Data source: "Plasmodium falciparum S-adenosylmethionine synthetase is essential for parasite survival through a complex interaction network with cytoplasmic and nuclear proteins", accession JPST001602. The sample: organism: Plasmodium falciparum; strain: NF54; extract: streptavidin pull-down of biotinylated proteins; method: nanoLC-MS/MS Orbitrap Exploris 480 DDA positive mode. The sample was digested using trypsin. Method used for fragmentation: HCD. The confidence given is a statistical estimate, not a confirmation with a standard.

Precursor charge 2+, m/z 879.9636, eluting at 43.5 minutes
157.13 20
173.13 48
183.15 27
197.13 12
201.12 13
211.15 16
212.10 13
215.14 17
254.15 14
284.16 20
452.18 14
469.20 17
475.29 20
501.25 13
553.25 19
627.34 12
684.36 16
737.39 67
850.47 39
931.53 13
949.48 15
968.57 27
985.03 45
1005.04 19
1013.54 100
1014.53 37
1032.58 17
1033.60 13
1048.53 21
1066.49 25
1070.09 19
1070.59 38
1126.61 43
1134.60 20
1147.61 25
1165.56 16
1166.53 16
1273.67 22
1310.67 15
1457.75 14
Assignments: y4 475.29, y6 737.39, y7 850.47, y8 1013.54, y9 1126.61, y10 1273.67, b2 201.12, b5-NH3 469.20, a2 173.13
Peptide: SLGNNFLYIFDTNIK
Posterior probability: 0.99
Modified residues: none
Formula: C82H123N19O24
Theoretical neutral mass: 1757.8988 Da
Precursor mass error: +7.8 ppm
Share of listed intensity explained: 38%
Bond coverage: 7 of 14